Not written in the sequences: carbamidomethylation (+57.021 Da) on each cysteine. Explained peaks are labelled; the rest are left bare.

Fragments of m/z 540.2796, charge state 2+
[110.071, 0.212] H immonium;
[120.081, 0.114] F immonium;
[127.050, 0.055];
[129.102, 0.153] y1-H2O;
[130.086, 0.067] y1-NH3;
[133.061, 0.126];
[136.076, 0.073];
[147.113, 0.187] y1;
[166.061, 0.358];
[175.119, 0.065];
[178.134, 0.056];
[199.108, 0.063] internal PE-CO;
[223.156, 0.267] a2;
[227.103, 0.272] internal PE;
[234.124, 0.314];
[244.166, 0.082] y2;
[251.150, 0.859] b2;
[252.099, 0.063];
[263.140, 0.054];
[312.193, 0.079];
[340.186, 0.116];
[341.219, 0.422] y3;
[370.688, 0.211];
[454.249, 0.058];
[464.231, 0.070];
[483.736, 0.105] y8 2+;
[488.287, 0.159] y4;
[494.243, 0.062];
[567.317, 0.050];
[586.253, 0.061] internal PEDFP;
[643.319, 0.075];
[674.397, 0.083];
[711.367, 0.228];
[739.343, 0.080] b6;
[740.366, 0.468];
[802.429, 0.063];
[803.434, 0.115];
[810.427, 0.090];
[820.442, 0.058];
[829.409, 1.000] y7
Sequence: LHPEDFPPK
Probability correct: 0.99
Monoisotopic mass: 1078.5447 Da
Precursor error: -0.1 ppm
Bonds covered: 6 of 8
Observed mass: 1078.545 Da
Order not fixed by the main ion series: P3-D5

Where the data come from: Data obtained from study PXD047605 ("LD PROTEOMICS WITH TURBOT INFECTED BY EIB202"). The sample was obtained from Scophthalmus maximus. The sample: material: liver lipid droplets; time: 48 hours post-injection; treatment: PBS injection (control). Digestion protease: trypsin. MS/MS on Q Exactive HF, fragmentation by HCD.